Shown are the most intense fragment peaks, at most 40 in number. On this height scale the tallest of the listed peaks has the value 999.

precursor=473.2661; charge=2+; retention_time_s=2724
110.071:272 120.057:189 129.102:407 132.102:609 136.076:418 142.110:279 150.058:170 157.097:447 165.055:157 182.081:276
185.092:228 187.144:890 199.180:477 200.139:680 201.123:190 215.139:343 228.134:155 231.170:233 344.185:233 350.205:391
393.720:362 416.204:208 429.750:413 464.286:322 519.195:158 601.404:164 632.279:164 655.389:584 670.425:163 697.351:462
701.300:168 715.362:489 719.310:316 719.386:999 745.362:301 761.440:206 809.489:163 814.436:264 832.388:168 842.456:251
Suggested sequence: SPDTKSVVL
Conf.: 60%
Other candidates: SPSKESVVL - 35%
Observed mass: 944.518 Da
Fragment annotation, assuming the first: 132.102 = y1 | 157.097 = a2 | 185.092 = b2 | 231.170 = y2 | 429.750 = y8²⁺ | 697.351 = b7-H2O | 715.362 = b7 | 761.440 = y7 | 814.436 = b8

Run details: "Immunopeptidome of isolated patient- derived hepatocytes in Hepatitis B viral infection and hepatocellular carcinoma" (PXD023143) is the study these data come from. This one is from Homo sapiens. Recorded for this sample: extract: HLA-I bound peptides (immunoprecipitation). Proteolytic digestion was not part of the sample preparation. Instrument: Orbitrap Fusion Lumos, HCD.